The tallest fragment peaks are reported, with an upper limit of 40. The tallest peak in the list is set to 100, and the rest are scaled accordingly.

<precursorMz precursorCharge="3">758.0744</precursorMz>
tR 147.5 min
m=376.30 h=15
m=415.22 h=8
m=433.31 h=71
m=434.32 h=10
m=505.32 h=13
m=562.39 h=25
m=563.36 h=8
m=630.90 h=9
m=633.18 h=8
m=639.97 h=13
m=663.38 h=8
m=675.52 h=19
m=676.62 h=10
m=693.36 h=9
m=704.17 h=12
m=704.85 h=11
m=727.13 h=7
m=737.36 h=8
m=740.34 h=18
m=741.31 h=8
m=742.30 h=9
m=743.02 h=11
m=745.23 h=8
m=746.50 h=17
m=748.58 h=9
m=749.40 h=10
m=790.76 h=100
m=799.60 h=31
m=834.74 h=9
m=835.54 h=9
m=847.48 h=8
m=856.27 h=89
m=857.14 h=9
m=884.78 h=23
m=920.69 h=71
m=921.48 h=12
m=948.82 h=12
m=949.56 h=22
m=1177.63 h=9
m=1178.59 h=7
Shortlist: {"[TMT6plex]-DEYDALQITFTALEGK[TMT6plex]": "probable, 90%"}
Modifications: a TMT 6/10/11-plex tag on the N-terminus and a TMT 6/10/11-plex tag on K16 | Chemical formula: C97[13C]8H164N20[15N]2O33 | Theoretical neutral mass: 2271.2040 Da | Error: -1.2 ppm | Explained intensity: 68% | Backbone bonds with an ion: 8 of 15 | Source protein: Autophagy-related protein 16-1 (ATG16L1, Q676U5) | Organism: Homo sapiens
What each peak is: b12-H2O(2+) (790.76); b13(2+) (856.27); y2 (433.31); b14(2+) (920.69); b12(2+) (799.60); y3 (562.39); y4 (675.52); y5 (746.50); y1 (376.30); b9(2+) (639.97); y4 iso1 (676.62); y2 iso1 (434.32); b8 (1177.63); b9-H2O(2+) (630.90); y6 (847.48); y3 iso1 (563.36); y2-H2O (415.22); b8 iso1 (1178.59)

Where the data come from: The sample analysed here came from Homo sapiens. Enzymatic digestion was performed using trypsin. Fragmentation by CID; spectra measured on Orbitrap Fusion Lumos. Fragment masses are of low resolution, good to about 0.5 m/z.